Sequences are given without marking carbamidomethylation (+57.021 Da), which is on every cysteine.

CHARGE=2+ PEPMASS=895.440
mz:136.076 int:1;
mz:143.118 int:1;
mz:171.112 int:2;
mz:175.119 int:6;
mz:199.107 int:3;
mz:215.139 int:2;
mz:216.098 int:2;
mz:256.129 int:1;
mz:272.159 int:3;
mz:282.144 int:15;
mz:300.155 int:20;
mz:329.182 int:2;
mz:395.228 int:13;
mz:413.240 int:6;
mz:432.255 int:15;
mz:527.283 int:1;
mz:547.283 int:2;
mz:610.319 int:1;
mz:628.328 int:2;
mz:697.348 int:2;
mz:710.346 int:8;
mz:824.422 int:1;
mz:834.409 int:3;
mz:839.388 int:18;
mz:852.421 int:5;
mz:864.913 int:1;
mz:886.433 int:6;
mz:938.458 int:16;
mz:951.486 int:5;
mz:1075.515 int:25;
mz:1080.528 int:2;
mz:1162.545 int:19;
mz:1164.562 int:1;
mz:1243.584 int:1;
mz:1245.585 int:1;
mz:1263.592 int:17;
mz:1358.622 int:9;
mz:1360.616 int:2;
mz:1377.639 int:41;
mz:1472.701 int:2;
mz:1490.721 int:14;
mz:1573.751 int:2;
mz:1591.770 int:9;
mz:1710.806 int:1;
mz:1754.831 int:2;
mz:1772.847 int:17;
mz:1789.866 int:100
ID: (+27.99)-GITINTSHVEYDSAVR (75%)
Measured neutral mass: 1788.865 Da
Peak annotations: 175.119: y1 +R | 432.255: y4 +SAV | 547.283: y5 +D | 710.346: y6 +Y | 839.388: y7 +E | 938.458: y8 +V | 1075.515: y9 +H | 1162.545: y10 +S | 1263.592: y11 +T | 1377.639: y12 +N | 1490.721: y13 +I | 1591.770: y14 +T | 199.107: b2 +(+27.99)-GI | 300.155: b3 +T | 413.240: b4 +I | 527.283: b5 +N | 628.328: b6 +T | 852.421: b8 +SH | 951.486: b9 +V | 1080.528: b10 +E | 1243.584: b11 +Y | 1358.622: b12 +D | 1245.585: y11-H2O | 1360.616: y12-NH3 | 1472.701: y13-H2O | 1573.751: y14-H2O | 282.144: b3-H2O | 395.228: b4-H2O | 610.319: b6-H2O | 697.348: b7-H2O | 834.409: b8-H2O | 171.112: a2 | 272.159: a3 | 824.422: a8 | 886.433: parent-H2O^2 | 1789.866: parent | 215.139: int IT | 216.098: int NT | 329.182: int TIN | 136.076: Imm-Y

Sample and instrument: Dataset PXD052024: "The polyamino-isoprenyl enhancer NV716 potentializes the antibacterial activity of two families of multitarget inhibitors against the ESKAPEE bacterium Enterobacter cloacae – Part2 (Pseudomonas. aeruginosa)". The sample was taken from Pseudomonas aeruginosa BWHPSA046. Sample conditions: strain: PAO1; material: total cell lysate; extract: streptavidin enrichment of desthiobiotin-clicked proteins. Protein cleavage by trypsin. Spectra were acquired on Q Exactive Plus. The peak lists were processed by MaxQuant, which moves fragments of known charge to their 1+ m/z.